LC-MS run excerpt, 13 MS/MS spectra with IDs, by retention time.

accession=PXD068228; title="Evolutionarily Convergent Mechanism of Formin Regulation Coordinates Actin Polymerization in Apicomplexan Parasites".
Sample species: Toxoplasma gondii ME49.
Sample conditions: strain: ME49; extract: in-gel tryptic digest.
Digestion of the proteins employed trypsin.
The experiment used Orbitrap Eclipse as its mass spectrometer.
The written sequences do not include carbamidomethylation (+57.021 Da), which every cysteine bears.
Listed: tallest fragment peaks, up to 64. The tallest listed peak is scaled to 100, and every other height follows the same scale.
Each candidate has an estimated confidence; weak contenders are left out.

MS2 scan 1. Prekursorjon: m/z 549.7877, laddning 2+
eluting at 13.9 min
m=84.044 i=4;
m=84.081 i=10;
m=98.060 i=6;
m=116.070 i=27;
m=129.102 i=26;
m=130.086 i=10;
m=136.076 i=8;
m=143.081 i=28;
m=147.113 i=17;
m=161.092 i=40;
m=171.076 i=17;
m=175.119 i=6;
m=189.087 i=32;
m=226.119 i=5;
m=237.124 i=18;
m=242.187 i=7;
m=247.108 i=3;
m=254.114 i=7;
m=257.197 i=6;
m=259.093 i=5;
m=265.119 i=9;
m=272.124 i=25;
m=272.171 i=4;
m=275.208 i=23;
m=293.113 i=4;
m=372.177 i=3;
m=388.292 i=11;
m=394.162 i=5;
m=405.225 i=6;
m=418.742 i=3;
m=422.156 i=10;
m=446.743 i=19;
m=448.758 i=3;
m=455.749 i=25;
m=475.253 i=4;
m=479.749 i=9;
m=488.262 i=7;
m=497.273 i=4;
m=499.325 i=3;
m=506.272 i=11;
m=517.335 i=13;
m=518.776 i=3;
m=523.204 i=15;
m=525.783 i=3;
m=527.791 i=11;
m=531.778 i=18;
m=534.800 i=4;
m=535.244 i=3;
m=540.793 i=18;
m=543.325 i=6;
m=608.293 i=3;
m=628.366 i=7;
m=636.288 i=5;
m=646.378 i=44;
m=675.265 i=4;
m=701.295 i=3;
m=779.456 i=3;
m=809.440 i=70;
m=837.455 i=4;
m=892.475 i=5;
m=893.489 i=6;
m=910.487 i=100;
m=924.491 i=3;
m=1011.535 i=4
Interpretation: STTYEEIKK
Chance of being right: 99%
Calculated monoisotopic mass: 1097.5605 Da
Share of listed intensity explained: 75%
Backbone bonds with an ion: 8 of 8
Taxon: Toxoplasma gondii
Assignments: y1 (147.113) | y2 (275.208) | y3 (388.292) | y4 (517.335) | y5 (646.378) | y6 (809.440) | y6 2+ (405.225) | y7 (910.487) | y7 2+ (455.749) | y8 (1011.535) | y8 2+ (506.272) | b2 (189.087) | y1-H2O (129.102) | y1-NH3 (130.086) | y2-H2O (257.197) | y4-H2O (499.325) | y5-H2O (628.366) | y7-H2O (892.475) | y7-H2O 2+ (446.743) | b2-H2O (171.076) | b3-H2O (272.124) | a2 (161.092) | int. TY-CO (237.124) | int. IK (242.187) | int. TY-H2O (247.108) | int. EE (259.093) | int. TY (265.119) | int. YE (293.113) | int. EEI (372.177) | int. TYE (394.162) | int. YEE (422.156) | int. TYEE (523.204) | int. YEEI (535.244) | imm(E-H2O) (84.044) | imm(K-NH3) (84.081) | imm(Y) (136.076)

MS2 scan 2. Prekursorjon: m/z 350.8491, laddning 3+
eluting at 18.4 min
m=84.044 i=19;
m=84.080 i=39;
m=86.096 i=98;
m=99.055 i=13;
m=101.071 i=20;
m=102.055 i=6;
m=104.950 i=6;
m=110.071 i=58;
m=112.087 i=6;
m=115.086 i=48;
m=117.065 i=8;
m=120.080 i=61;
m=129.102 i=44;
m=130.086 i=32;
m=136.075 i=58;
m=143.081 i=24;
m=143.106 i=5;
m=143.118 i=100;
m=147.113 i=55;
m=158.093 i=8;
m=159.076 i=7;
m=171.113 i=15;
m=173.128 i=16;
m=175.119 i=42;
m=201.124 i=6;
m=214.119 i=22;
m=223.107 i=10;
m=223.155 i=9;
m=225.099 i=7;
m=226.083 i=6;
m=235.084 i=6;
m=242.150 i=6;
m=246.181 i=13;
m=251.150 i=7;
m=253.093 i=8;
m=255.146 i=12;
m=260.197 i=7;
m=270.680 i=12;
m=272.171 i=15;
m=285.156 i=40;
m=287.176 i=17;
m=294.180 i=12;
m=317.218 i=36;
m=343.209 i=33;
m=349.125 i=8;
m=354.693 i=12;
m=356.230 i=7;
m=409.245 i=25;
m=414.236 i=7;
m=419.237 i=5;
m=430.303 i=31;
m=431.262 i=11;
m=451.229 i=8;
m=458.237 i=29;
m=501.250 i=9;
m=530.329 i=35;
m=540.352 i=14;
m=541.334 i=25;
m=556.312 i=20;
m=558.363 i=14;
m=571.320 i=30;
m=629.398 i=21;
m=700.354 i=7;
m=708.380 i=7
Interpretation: LNDHLDAPR
Chance of being right: 99%
Calculated monoisotopic mass: 1049.5254 Da
Share of listed intensity explained: 25%
Backbone bonds with an ion: 6 of 8
Taxon: Toxoplasma gondii
Assignments: y1 (175.119) | y2 (272.171) | y3 (343.209) | y4 (458.237) | y5 (571.320) | y6 (708.380) | y6 2+ (354.693) | y1-NH3 (158.093) | y2-NH3 (255.146) | imm(L/I) (86.096) | imm(H) (110.071) | imm(R-NH3) (112.087)

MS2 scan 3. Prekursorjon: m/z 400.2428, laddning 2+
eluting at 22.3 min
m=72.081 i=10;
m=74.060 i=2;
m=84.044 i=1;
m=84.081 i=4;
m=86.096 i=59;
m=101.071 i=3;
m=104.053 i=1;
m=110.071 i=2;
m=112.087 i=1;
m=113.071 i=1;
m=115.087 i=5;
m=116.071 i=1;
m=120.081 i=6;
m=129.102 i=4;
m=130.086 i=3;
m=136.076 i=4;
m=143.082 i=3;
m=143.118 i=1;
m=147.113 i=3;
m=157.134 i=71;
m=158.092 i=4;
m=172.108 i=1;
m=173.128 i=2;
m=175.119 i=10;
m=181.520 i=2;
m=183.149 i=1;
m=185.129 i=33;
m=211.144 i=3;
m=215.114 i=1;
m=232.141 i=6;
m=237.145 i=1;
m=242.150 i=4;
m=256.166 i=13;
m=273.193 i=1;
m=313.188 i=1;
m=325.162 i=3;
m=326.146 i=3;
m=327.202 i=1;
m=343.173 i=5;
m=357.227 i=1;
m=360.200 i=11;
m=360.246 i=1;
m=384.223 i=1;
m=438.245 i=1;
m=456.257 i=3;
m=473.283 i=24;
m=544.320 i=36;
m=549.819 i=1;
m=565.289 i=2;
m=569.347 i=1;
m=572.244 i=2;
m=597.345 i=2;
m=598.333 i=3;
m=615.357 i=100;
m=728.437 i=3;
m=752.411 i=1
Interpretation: ALAALQGR
Chance of being right: 99%
Calculated monoisotopic mass: 798.4712 Da
Share of listed intensity explained: 85%
Backbone bonds with an ion: 7 of 7
Taxon: Toxoplasma gondii
Assignments: y1 (175.119) | y2 (232.141) | y3 (360.200) | y4 (473.283) | y4 2+ (237.145) | y5 (544.320) | y6 (615.357) | y7 (728.437) | b2 (185.129) | b3 (256.166) | b4 (327.202) | y1-NH3 (158.092) | y2-NH3 (215.114) | y3-NH3 (343.173) | y4-NH3 (456.257) | y6-NH3 (598.333) | a2 (157.134) | int. AA-CO (115.087) | int. AA (143.082) | int. LQ (242.150) | int. ALQ (313.188) | int. AALQ (384.223) | imm(Q-NH3) (84.044) | imm(L/I) (86.096) | imm(Q) (101.071) | imm(R-NH3) (112.087)

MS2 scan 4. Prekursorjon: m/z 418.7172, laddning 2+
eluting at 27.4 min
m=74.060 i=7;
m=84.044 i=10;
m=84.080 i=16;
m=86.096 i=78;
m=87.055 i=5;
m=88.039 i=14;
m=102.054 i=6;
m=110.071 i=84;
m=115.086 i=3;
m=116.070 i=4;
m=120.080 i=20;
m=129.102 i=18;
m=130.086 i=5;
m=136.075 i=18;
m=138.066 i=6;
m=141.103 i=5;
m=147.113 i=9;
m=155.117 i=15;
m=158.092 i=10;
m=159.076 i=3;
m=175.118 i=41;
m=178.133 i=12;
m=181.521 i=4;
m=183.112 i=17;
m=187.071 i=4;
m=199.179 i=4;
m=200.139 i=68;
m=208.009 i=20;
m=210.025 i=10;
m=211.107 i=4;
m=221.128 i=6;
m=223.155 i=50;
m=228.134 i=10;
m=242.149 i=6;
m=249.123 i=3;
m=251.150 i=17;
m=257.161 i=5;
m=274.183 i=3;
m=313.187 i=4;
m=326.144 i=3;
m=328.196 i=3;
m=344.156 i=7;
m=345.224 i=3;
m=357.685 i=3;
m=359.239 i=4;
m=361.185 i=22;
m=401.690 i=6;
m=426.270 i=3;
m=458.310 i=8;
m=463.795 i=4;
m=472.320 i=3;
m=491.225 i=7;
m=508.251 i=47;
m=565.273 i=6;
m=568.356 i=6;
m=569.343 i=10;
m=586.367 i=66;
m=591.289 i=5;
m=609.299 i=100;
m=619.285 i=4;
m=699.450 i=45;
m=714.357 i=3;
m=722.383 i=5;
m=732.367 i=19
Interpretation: NLTFGER
Chance of being right: 99%
Calculated monoisotopic mass: 835.4188 Da
Share of listed intensity explained: 46%
Backbone bonds with an ion: 5 of 6
Taxon: Toxoplasma gondii
Assignments: y1 (175.118) | y3 (361.185) | y4 (508.251) | y5 (609.299) | y6 (722.383) | b2 (228.134) | y1-NH3 (158.092) | y3-NH3 (344.156) | y4-NH3 (491.225) | y5-H2O (591.289) | b2-NH3 (211.107) | a1 (87.055) | a2 (200.139) | int. GE-CO (159.076) | int. GE (187.071) | int. TF-CO (221.128) | int. TF (249.123) | imm(T) (74.060) | imm(E-H2O) (84.044) | imm(L/I) (86.096) | imm(E) (102.054) | imm(F) (120.080)

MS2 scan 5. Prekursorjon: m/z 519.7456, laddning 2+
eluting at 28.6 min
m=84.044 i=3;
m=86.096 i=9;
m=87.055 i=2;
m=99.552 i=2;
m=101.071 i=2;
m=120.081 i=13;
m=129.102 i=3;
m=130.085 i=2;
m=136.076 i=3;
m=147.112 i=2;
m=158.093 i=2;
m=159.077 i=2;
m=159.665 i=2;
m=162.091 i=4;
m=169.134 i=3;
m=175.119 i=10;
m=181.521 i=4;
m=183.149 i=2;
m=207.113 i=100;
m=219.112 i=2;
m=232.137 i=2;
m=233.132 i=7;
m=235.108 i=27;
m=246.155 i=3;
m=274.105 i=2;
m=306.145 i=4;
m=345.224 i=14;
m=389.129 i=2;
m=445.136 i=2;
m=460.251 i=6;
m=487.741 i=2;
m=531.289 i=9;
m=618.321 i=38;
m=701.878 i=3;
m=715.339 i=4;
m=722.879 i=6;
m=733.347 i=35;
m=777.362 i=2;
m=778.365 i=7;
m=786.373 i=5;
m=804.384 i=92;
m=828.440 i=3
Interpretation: SFADSADVAR
Chance of being right: 99%
Calculated monoisotopic mass: 1037.4778 Da
Share of listed intensity explained: 83%
Backbone bonds with an ion: 8 of 9
Taxon: Toxoplasma gondii
Assignments: y1 (175.119) | y2 (246.155) | y3 (345.224) | y4 (460.251) | y5 (531.289) | y6 (618.321) | y7 (733.347) | y8 (804.384) | b2 (235.108) | b3 (306.145) | y1-NH3 (158.093) | y7-H2O (715.339) | y8-H2O (786.373) | a2 (207.113) | int. SA (159.077) | int. FA (219.112) | int. ADS (274.105) | int. DSAD (389.129) | imm(F) (120.081)

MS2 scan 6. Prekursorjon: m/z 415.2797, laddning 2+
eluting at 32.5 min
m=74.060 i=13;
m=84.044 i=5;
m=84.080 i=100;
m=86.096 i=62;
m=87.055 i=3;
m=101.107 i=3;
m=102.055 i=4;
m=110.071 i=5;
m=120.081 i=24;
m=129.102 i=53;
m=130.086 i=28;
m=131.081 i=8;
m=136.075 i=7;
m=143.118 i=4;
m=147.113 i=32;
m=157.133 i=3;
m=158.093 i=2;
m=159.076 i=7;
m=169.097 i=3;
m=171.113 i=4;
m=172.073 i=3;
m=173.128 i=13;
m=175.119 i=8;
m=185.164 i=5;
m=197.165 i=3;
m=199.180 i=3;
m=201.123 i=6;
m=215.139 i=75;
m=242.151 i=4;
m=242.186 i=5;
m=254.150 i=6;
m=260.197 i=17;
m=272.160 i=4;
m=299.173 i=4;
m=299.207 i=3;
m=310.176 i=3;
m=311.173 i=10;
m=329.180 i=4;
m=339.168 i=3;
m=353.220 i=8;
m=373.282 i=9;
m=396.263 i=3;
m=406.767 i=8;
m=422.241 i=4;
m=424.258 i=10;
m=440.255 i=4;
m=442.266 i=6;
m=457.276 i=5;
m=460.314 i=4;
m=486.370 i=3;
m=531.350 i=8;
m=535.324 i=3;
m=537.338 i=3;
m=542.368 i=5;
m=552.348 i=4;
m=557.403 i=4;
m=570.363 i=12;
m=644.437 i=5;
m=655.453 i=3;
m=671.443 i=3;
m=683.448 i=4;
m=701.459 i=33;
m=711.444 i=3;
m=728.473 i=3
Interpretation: KGLASLLK
Chance of being right: 99%
Calculated monoisotopic mass: 828.5433 Da
Share of listed intensity explained: 62%
Backbone bonds with an ion: 7 of 7
Taxon: Toxoplasma gondii
Assignments: y1 (147.113) | y2 (260.197) | y3 (373.282) | y4 (460.314) | y5 (531.350) | y6 (644.437) | y7 (701.459) | b3 (299.207) | b5 (457.276) | b6 (570.363) | b7 (683.448) | y1-H2O (129.102) | y1-NH3 (130.086) | y2-H2O (242.186) | b2-NH3 (169.097) | b4-NH3 (353.220) | b5-NH3 (440.255) | b6-H2O (552.348) | a1 (101.107) | a6 (542.368) | a7 (655.453) | prec-NH3 2+ (406.767) | int. GLA (242.151) | int. LAS-H2O (254.150) | int. LAS (272.160) | int. GLAS (329.180) | imm(K-NH3) (84.080) | imm(L/I) (86.096)

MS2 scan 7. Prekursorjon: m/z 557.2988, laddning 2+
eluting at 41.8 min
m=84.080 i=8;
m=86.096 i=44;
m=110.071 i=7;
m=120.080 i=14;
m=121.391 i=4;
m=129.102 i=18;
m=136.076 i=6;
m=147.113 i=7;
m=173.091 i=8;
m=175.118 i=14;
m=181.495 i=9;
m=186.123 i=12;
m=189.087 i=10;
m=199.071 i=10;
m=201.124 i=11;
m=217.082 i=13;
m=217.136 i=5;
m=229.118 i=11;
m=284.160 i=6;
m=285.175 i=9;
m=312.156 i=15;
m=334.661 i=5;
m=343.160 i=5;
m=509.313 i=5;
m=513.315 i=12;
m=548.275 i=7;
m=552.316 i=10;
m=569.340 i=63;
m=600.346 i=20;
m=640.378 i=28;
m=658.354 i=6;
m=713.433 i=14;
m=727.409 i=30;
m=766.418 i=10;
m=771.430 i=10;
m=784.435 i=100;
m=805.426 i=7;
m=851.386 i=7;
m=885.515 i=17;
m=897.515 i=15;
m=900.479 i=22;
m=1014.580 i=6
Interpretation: DTLGSAPPLSR
Chance of being right: 99%
Calculated monoisotopic mass: 1112.5826 Da
Share of listed intensity explained: 59%
Backbone bonds with an ion: 6 of 10
Taxon: Toxoplasma gondii
Assignments: y1 (175.118) | y5 (569.340) | y5 2+ (285.175) | y6 (640.378) | y7 (727.409) | y8 (784.435) | y9 (897.515) | b2 (217.082) | y5-NH3 (552.316) | y8-H2O (766.418) | b2-H2O (199.071) | b3-H2O (312.156) | a2 (189.087) | int. LS (201.124) | imm(L/I) (86.096)
Likely co-fragmented peptide: VETALSPQLR, 2+, precursor 557.32. Ions: b2 (229.118) | y4 (513.315) | y5 (600.346) | y6 (713.433) | y8 (885.515)

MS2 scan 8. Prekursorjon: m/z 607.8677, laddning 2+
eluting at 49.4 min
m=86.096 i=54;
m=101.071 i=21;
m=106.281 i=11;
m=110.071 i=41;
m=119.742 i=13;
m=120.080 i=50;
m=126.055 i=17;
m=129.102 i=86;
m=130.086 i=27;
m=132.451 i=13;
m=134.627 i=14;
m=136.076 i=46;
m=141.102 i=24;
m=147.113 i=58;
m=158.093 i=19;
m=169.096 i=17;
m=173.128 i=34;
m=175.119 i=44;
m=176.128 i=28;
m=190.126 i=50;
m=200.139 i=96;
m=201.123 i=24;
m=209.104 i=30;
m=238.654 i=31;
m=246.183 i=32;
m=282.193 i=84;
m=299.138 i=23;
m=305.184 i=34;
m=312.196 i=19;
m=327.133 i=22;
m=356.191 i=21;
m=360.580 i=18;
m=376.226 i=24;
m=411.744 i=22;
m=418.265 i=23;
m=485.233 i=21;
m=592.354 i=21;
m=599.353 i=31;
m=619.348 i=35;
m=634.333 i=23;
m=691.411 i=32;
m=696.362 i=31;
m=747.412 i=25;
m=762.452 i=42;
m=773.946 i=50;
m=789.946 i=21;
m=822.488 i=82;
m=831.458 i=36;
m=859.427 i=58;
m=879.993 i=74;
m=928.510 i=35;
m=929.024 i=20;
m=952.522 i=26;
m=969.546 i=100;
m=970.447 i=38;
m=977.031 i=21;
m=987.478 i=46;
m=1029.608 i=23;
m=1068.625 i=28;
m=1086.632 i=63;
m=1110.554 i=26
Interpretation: KGGPLAVQAFVK
Chance of being right: 99%
Calculated monoisotopic mass: 1213.7183 Da
Share of listed intensity explained: 39%
Backbone bonds with an ion: 9 of 11
Taxon: Toxoplasma gondii
Assignments: y1 (147.113) | y2 (246.183) | y5 (592.354) | y6 (691.411) | y7 (762.452) | y10 (1029.608) | y11 (1086.632) | b7 2+ (312.196) | b8 2+ (376.226) | b9 (822.488) | b9 2+ (411.744) | b10 (969.546) | b11 (1068.625) | y1-H2O (129.102) | y1-NH3 (130.086) | b2-NH3 (169.096) | b10-NH3 (952.522) | prec-NH3 2+ (599.353) | imm(L/I) (86.096) | imm(Q) (101.071) | imm(F) (120.080)

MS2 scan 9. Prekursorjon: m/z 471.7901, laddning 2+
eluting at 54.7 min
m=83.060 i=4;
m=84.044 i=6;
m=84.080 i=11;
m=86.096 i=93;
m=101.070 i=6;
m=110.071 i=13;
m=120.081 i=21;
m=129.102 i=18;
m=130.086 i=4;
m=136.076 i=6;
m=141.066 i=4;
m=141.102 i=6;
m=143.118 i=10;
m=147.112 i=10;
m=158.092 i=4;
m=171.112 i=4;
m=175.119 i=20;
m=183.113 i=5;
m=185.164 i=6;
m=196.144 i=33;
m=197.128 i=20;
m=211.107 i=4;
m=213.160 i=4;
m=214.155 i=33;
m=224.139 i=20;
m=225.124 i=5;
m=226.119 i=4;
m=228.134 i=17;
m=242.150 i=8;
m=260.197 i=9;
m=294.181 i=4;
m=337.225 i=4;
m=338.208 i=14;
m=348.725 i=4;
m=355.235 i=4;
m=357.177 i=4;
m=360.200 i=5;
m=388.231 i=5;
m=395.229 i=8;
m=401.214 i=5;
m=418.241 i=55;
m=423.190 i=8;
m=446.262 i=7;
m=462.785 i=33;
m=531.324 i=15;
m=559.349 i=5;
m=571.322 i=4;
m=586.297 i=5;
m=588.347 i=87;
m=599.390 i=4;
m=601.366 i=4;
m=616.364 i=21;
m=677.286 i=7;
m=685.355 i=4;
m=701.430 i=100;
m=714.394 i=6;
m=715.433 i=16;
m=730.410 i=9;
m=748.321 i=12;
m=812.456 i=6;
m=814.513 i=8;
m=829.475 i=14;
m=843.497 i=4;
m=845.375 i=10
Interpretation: QLLGIGSVR
Chance of being right: 99%
Calculated monoisotopic mass: 941.5658 Da
Share of listed intensity explained: 62%
Backbone bonds with an ion: 6 of 8
Taxon: Toxoplasma gondii
Assignments: y1 (175.119) | y4 (418.241) | y5 (531.324) | y6 (588.347) | y7 (701.430) | y8 (814.513) | b2 (242.150) | b3 (355.235) | y1-NH3 (158.092) | y4-NH3 (401.214) | y6-NH3 (571.322) | b2-H2O (224.139) | b2-NH3 (225.124) | b3-H2O (337.225) | b3-NH3 (338.208) | b4-NH3 (395.229) | a1 (101.070) | a2 (214.155) | prec-H2O 2+ (462.785) | int. LG-CO (143.118) | int. LG (171.112) | int. GIG (228.134) | imm(Q-NH3) (84.044) | imm(L/I) (86.096)

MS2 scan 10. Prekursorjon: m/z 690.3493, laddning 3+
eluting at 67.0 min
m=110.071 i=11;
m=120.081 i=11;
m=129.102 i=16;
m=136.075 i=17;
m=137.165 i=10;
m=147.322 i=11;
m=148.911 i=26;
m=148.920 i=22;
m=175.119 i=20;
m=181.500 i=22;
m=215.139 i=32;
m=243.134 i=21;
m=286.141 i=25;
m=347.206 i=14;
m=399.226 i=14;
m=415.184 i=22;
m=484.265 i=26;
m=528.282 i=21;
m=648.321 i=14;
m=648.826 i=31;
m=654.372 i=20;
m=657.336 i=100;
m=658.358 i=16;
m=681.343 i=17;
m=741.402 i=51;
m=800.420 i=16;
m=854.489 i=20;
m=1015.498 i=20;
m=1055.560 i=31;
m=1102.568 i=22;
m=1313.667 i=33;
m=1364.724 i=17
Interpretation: IEDGLIDPNTM(+15.99)ISGIHATR
Chance of being right: 99%
Calculated monoisotopic mass: 2068.0259 Da
Share of listed intensity explained: 62%
Backbone bonds with an ion: 10 of 18
Taxon: Toxoplasma gondii
Assignments: y1 (175.119) | y3 (347.206) | y4 (484.265) | y6 (654.372) | y7 (741.402) | y8 (854.489) | y10 (1102.568) | y12 (1313.667) | y12 2+ (657.336) | b2 (243.134) | b4 (415.184) | y12-NH3 2+ (648.826) | a2 (215.139) | int. DGL (286.141) | int. DGLI (399.226) | imm(H) (110.071)

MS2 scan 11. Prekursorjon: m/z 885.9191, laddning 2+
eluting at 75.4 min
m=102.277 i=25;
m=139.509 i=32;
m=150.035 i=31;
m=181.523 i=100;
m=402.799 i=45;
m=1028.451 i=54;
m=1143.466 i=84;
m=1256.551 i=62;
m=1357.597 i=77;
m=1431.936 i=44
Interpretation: ALTQTIDNNFEDFSR
Chance of being right: 90%
Calculated monoisotopic mass: 1769.8220 Da
Share of listed intensity explained: 50%
Backbone bonds with an ion: 4 of 14
Taxon: Toxoplasma gondii
Assignments: y8 (1028.451) | y9 (1143.466) | y10 (1256.551) | y11 (1357.597)

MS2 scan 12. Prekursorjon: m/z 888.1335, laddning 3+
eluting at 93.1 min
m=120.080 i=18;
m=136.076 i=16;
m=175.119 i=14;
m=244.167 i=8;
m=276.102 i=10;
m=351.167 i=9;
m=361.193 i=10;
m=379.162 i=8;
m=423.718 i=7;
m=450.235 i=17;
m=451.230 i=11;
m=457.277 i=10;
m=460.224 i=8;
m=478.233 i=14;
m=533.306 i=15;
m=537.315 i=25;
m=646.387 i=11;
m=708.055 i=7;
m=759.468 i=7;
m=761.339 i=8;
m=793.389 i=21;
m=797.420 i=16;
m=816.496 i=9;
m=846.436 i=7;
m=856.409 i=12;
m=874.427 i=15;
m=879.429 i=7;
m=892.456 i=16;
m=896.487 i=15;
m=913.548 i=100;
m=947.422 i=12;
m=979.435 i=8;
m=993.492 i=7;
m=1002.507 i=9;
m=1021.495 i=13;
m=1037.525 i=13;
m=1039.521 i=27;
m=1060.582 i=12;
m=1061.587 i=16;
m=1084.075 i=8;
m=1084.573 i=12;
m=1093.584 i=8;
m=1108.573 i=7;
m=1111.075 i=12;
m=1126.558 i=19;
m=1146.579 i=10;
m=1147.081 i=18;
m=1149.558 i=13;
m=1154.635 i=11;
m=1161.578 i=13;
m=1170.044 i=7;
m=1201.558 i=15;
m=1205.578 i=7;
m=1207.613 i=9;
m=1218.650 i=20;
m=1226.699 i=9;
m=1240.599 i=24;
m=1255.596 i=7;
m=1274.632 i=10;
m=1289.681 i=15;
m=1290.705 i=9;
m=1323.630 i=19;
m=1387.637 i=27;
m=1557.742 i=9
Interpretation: GTGYVPGSASLGGGIVAGTM(+15.99)PGLLTGSLR
Chance of being right: 90%
Calculated monoisotopic mass: 2661.3796 Da
Share of listed intensity explained: 36%
Backbone bonds with an ion: 12 of 28
Taxon: Toxoplasma gondii
Assignments: y1 (175.119) | y5 (533.306) | y6 (646.387) | y7 (759.468) | y8 (816.496) | y9 (913.548) | y9 2+ (457.277) | y10 (1060.582) | y12 (1218.650) | y13 (1289.681) | b4 (379.162) | b5 (478.233) | b15 (1274.632) | y24-H2O 2+ (1084.075) | y24-NH3 2+ (1084.573) | b5-H2O (460.224) | a4 (351.167) | a5 (450.235) | imm(Y) (136.076)

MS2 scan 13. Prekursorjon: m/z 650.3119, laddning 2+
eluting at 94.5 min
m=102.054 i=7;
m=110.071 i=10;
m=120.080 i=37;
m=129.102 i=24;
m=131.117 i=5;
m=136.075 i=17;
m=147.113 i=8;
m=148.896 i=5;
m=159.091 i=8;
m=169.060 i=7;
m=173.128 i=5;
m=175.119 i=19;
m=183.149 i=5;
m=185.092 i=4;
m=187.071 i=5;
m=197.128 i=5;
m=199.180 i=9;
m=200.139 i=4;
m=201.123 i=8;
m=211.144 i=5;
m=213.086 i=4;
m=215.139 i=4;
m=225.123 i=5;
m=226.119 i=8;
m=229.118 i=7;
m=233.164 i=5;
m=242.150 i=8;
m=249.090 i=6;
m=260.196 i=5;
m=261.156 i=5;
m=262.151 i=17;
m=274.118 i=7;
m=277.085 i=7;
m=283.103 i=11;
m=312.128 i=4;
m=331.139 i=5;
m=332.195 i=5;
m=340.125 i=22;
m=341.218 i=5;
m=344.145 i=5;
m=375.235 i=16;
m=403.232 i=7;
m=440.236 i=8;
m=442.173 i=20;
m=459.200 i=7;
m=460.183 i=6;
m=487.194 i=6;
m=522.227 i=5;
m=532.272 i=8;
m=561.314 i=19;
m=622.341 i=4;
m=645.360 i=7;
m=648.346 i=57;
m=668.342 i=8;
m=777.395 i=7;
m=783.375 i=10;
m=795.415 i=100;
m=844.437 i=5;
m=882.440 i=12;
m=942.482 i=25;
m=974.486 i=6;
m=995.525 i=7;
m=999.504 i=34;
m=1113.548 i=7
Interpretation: EGNGFFSWLSR
Chance of being right: 99%
Calculated monoisotopic mass: 1298.6044 Da
Share of listed intensity explained: 57%
Backbone bonds with an ion: 9 of 10
Taxon: Toxoplasma gondii
Assignments: y1 (175.119) | y2 (262.151) | y3 (375.235) | y4 (561.314) | y5 (648.346) | y6 (795.415) | y7 (942.482) | y8 (999.504) | y9 (1113.548) | b2 (187.071) | b2-H2O (169.060) | b3-H2O (283.103) | b4-H2O (340.125) | b5-H2O (487.194) | a1 (102.054) | int. LS-CO (173.128) | int. LS (201.123) | int. SW (274.118) | imm(F) (120.080) | imm(W) (159.091)